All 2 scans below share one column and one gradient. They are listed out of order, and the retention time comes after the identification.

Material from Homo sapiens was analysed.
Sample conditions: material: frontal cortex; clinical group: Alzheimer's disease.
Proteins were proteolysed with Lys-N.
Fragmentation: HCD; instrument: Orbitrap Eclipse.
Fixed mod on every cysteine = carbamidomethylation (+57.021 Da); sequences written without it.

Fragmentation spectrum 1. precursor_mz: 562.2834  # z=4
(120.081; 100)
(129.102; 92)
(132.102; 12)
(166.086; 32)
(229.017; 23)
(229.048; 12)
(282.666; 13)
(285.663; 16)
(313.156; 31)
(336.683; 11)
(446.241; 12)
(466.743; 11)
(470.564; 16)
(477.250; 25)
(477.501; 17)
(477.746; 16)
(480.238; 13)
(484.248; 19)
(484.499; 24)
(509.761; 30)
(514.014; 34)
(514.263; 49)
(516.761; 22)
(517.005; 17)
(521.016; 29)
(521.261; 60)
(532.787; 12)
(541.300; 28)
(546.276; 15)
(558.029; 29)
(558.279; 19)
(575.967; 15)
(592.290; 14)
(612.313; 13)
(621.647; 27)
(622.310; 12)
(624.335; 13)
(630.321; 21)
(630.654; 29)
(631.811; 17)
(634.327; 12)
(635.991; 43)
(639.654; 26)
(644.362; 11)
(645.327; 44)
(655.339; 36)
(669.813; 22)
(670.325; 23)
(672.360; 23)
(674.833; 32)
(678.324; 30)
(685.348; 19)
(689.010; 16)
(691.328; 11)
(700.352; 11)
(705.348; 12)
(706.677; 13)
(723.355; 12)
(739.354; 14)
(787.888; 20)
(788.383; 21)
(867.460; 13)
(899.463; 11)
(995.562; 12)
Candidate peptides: {"KRLGCGPEGERDIKEHAFF": "99%"}
Marked peaks:
  120.081 F immonium
  521.261 y4
  514.263 internal ERDI
  645.327 b17 3+
  655.339 b6-NH3
  166.086 y1
  674.833 y11 2+
  313.156 y2
  678.324 b12 2+
  558.029 p-NH3 4+
  621.647 b16 3+
  672.360 b6
  669.813 b12-NH3 2+
  788.383 y13 2+ isotope
  787.888 y13 2+
  558.279 p-NH3 4+ isotope
  575.967 b15 3+
  739.354 y12 2+
  706.677 y18 3+
  612.313 b11-NH3 2+
  446.241 y7 2+
  336.683 b6 2+
  644.362 a6
RT (min): 43.6

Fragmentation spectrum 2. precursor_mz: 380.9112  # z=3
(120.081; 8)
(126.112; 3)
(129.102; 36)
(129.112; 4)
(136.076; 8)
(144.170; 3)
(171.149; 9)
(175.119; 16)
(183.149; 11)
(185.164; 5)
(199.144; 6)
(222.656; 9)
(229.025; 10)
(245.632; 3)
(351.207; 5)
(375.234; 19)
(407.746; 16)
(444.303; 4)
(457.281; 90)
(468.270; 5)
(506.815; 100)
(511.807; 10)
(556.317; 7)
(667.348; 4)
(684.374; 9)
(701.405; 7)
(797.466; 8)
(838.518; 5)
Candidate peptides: {"KVVLQELRR": "99%"}
Marked peaks:
  506.815 y8 2+
  457.281 y7 2+
  375.234 p-NH3 3+
  175.119 y1
  407.746 y6 2+
  171.149 internal VV-CO
  684.374 y5-NH3
  222.656 y3 2+
  797.466 y6-NH3
  701.405 y5
  556.317 y4-NH3
  199.144 internal VV
  351.207 y5 2+
  444.303 y3
  129.112 R immonium
RT (min): 27.3